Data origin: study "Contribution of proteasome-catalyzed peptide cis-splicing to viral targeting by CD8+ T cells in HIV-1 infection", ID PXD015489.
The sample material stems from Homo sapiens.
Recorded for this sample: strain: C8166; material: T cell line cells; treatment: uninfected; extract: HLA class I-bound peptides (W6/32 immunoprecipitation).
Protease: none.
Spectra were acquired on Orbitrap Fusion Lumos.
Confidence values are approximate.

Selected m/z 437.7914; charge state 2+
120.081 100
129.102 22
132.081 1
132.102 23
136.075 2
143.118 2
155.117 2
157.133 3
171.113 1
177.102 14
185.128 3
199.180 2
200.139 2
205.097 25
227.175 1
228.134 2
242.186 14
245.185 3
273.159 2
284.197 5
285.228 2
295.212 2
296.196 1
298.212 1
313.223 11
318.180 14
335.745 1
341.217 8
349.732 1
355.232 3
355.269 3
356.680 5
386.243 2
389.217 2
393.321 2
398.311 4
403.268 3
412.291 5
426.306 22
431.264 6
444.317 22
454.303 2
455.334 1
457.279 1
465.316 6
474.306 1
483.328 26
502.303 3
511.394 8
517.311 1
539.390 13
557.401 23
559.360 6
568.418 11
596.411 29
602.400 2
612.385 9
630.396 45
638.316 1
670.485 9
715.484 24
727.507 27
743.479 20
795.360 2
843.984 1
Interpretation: FGLLKAIL
Match confidence: high
Formula: C44H75N9O9
Calculated monoisotopic mass: 873.5688 Da
Precursor error: -0.6 ppm
Matched intensity: 72%
Cleavages seen: 7 of 7
From protein: Small subunit processome component 20 homolog (UTP20, O75691)
Protein's organism: Homo sapiens
Precursor neutral mass: 873.568 Da
Assignments:
| m/z | ion |
|---|---|
| 120.081 | imm. F |
| 630.396 | b6 |
| 727.507 | y7 |
| 205.097 | b2 |
| 715.484 | a7 |
| 557.401 | y5 |
| 132.102 | y1 |
| 426.306 | y4-H2O |
| 444.317 | y4 |
| 743.479 | b7 |
| 242.186 | internal-LK |
| 318.180 | b3 |
| 177.102 | a2 |
| 313.223 | internal-LKA |
| 670.485 | y6 |
| 612.385 | b6-H2O |
| 559.360 | b5 |
| 431.264 | b4 |
| 412.291 | internal-GLLK |
| 284.197 | internal-GLL |
| 245.185 | y2 |
| 403.268 | a4 |
| 157.133 | internal-AI-CO |
| 185.128 | internal-AI |
| 355.269 | internal-LLK |
| 602.400 | a6 |
| 143.118 | internal-GL-CO |
| 200.139 | internal-KA |
| 335.745 | y6²⁺ |
| 171.113 | internal-GL |
| 298.212 | y3-H2O |
| 227.175 | y2-H2O |